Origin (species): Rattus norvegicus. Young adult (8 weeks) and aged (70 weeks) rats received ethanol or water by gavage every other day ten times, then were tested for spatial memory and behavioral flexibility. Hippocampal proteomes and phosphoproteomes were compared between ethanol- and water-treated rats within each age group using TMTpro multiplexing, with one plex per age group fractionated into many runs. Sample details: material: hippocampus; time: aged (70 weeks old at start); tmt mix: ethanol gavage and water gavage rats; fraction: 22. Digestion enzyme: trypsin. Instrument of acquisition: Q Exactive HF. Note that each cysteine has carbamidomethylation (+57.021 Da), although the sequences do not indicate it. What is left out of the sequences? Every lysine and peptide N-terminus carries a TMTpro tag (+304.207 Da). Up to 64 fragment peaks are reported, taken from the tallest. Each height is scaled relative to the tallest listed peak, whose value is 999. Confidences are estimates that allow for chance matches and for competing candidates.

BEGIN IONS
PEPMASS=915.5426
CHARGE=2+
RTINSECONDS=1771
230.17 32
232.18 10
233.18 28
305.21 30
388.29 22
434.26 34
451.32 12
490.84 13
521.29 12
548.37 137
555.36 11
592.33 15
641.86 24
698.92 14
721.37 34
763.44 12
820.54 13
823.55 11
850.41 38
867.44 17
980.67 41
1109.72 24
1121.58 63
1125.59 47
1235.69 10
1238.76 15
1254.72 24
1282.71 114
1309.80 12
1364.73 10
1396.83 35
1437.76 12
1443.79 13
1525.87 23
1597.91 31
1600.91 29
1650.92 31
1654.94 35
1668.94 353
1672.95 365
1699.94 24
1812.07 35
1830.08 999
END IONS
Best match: ESAEEKPK (firm)
PTMs: only the fixed ones
Monoisotopic mass: 1829.0716 Da
Matched intensity: 57%
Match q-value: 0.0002
Organism: Rattus norvegicus
Precursor neutral mass: 1829.071 Da
Order not fixed by the main ion series: none
Fragment matches: 305.21 whole tag, 434.26 b(1), 451.32 y(1), 521.29 b(2), 548.37 y(2), 555.36 y(4)^2+, 592.33 b(3), 641.86 b(6)^2+, 698.92 y(7)^2+, 721.37 b(4), 850.41 b(5), 980.67 y(3), 1109.72 y(4), 1238.76 y(5), 1254.72 a(6), 1282.71 b(6), 1309.80 y(6), 1396.83 y(7), 1830.08 parent